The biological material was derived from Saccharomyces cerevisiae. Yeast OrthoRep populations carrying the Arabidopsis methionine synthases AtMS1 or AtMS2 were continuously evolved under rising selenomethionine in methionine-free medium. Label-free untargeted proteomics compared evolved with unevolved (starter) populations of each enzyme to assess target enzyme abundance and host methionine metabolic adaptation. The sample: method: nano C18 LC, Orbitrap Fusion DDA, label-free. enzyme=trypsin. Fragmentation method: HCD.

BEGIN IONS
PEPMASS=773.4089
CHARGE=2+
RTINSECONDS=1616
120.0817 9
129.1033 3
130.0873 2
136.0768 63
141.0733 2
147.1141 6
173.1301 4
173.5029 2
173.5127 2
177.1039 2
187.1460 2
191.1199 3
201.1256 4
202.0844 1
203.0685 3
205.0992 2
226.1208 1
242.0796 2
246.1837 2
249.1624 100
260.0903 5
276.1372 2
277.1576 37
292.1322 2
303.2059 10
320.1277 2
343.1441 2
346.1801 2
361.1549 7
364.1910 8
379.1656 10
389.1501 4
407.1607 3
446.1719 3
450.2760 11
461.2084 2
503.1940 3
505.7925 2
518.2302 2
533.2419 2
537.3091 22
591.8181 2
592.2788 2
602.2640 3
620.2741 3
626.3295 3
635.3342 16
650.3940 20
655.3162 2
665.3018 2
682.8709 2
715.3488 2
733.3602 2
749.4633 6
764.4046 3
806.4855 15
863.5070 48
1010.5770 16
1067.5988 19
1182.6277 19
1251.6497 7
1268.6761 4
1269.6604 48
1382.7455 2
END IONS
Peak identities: 147.1141: y1 +K | 246.1837: y2 +V | 303.2059: y3 +G | 450.2760: y4 +F | 537.3091: y5 +S | 650.3940: y6 +L | 749.4633: y7 +V | 806.4855: y8 +G | 863.5070: y9 +G | 1010.5770: y10 +F | 505.7925: y10++ | 1067.5988: y11 +G | 1182.6277: y12 +N[Deamidated] | 591.8181: y12++ | 1269.6604: y13 +S | 635.3342: y13++ | 1382.7455: y14 +L | 277.1576: b2 +YL | 364.1910: b3 +S | 129.1033: y1-H2O | 130.0873: y1-NH3 | 1251.6497: y13-H2O | 626.3295: y13-H2O++ | 682.8709: y14-H2O++ | 346.1801: b3-H2O | 461.2084: b4-H2O | 518.2302: b5-H2O | 665.3018: b6-H2O | 249.1624: a2 | 764.4046: precursor-H2O++ | 173.1301: int LS-CO | 177.1039: int GF-CO | 201.1256: int LS | 203.0685: int SN[Deamidated] | 205.0992: int GF | 242.0796: int SN[Deamidated]G-H2O | 260.0903: int SN[Deamidated]G | 292.1322: int SFG | 320.1277: int N[Deamidated]GF | 407.1607: int SN[Deamidated]GF | 120.0817: immonium F | 136.0768: immonium Y
Proposed peptide: YLSN[Deamidated]GFGGVLSFGVK
Reliability: near certain
Other contenders: nothing close
PTMs: deamidation on N4
Formula: C73H108N16O21
Mass error: +10.2 ppm
Intensity explained: 90%
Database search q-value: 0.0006
Protein match: Homocysteine/cysteine synthase (MET17, P06106)
Position in protein: 336-350
Taxon: Saccharomyces cerevisiae
Precursor neutral mass: 1544.803 Da
Order not shown by the fragments: none